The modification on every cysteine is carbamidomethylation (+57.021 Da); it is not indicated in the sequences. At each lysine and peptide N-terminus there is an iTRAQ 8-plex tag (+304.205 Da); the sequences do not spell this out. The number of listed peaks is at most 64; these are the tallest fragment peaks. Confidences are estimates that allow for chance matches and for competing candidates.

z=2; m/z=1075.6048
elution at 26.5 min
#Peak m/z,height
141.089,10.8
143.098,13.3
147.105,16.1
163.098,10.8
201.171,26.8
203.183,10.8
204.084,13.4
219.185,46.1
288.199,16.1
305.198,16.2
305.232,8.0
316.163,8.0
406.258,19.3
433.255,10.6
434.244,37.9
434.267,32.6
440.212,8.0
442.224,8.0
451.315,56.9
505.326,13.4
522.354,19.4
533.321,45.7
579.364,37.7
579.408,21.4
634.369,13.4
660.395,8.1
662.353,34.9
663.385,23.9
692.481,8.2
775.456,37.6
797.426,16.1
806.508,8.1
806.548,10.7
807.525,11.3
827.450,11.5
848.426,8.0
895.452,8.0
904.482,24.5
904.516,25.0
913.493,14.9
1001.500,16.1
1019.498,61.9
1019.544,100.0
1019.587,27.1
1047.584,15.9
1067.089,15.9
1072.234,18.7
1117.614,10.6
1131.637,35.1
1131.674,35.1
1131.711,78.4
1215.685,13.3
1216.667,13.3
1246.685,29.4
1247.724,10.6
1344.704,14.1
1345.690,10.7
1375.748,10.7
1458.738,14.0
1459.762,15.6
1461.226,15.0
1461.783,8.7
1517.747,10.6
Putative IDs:
- EVELEDPVENIGAK (0.99)
Modifications: only the fixed ones | Molecular formula: C80[13C]14H156N22[15N]2O32 | Intensity explained: 31% | Cleavages seen: 9 of 13 | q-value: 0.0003 | Neutral mass: 2149.195 Da
Fragment ions: 406.258 is a1 | 440.212 is PVEN internal | 451.315 is y1 | 505.326 is a2 | 522.354 is y2 | 533.321 is b2 | 634.369 is a3 | 662.353 is b3 | 775.456 is b4 | 806.508 is y5 | 904.482 is b5 | 1001.500 is b6-H2O | 1067.089 is precursor-NH3 2+ | 1131.674 is y8 | 1246.685 is y9 | 1344.704 is b9 | 1375.748 is y10 | 1458.738 is b10

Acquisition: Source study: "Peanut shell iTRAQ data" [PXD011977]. Sample organism: Arachis hypogaea. Proteins were cut into peptides with trypsin. Spectra were acquired on TripleTOF 5600.